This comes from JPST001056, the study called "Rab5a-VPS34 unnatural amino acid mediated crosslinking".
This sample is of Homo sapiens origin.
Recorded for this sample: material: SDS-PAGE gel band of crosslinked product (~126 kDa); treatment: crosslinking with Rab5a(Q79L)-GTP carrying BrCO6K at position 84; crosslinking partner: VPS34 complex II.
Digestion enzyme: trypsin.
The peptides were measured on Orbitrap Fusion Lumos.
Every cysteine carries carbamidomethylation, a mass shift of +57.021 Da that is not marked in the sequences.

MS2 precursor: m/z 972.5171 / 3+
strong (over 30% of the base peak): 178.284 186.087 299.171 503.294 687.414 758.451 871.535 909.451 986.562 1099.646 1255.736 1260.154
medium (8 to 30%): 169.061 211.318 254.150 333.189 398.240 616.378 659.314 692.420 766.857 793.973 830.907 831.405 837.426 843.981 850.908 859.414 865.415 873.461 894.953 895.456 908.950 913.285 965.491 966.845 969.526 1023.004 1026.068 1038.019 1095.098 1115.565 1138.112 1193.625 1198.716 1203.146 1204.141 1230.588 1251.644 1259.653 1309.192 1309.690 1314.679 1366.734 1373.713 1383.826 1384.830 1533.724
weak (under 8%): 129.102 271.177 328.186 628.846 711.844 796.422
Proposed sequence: ANIVDQSHLHDSSQKGVIDLAALGITGR
Conf.: 0.99
Alternative assignments: -
Elemental formula: C124H207N39O42
Theoretical neutral mass: 2914.5261 Da
Precursor mass error: +1.2 ppm
Share of listed intensity explained: 76%
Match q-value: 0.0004
Source protein: Phosphoinositide 3-kinase regulatory subunit 4 (PIK3R4, Q99570)
Residues: 802-829
Marked peaks: 333.189: y3; 503.294: y5; 616.378: y6; 687.414: y7; 758.451: y8; 871.535: y9; 986.562: y10; 1099.646: y11; 1198.716: y12; 1255.736: y13; 1383.826: y14; 692.420: y14(2+); 969.526: y19(2+); 1026.068: y20(2+); 1138.112: y22(2+); 1259.653: y24(2+); 1309.192: y25(2+); 186.087: b2; 299.171: b3; 398.240: b4; 865.415: b8; 1115.565: b10; 1230.588: b11; 659.314: b12(2+); 766.857: b14(2+); 830.907: b15(2+); 859.414: b16(2+); 908.950: b17(2+); 965.491: b18(2+); 1023.004: b19(2+); 1193.625: y23-NH3(2+); 169.061: b2-NH3; 850.908: b16-NH3(2+); 271.177: a3; 837.426: a8; 966.845: prec-NH3(3+); 328.186: int. IVD; 831.405: b15(2+) isotope; 909.451: b17(2+) isotope; 1260.154: y24(2+) isotope; 1309.690: y25(2+) isotope; 1384.830: y14 isotope